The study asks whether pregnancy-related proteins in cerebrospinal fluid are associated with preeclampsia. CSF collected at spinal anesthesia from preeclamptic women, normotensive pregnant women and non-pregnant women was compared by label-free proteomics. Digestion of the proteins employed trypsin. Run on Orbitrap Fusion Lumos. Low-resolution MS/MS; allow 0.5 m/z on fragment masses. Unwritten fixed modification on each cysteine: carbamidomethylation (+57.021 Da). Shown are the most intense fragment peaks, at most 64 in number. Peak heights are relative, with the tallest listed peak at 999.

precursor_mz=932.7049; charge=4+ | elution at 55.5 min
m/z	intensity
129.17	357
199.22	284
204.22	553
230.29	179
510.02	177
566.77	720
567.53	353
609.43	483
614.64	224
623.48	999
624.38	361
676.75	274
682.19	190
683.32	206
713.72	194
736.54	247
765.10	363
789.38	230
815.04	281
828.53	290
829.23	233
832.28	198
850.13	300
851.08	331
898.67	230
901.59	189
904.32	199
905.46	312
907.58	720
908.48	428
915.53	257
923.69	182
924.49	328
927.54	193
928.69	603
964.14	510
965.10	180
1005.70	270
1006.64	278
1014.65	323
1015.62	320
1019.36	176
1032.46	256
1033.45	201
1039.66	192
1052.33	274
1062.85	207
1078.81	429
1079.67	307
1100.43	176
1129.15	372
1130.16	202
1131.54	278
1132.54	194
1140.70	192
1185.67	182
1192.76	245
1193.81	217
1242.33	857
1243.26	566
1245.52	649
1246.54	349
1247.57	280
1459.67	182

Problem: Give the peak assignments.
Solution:
ion	m/z
y2	204.22
y6	789.38
y7	904.32
y8	1032.46
y9	1131.54
y12	1459.67
y14^2	851.08
y15^2	901.59
y19^2	1100.43
y20^2	1129.15
b8^2	510.02
b12^2	736.54
b13^2	765.10
b15^2	850.13
b16^2	907.58
b17^2	964.14
b18^2	1014.65
b18^3	676.75
b19^2	1078.81
b21^2	1192.76
y1-H2O	129.17
b18-H2O^2	1005.70
a2	199.22
b10^2 or y10^2	623.48
y22^3 or b22^3	828.53
b22^2 or y22^2	1242.33
y10 or b10	1245.52
y8 13C	1033.45

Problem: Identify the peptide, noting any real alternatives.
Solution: ILKDHNCHNLPEGVADLTQIDVNVQDHFWDGK (99%)

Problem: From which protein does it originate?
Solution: Scrapie-responsive protein 1 (SCRG1, O75711), residues 32 to 63.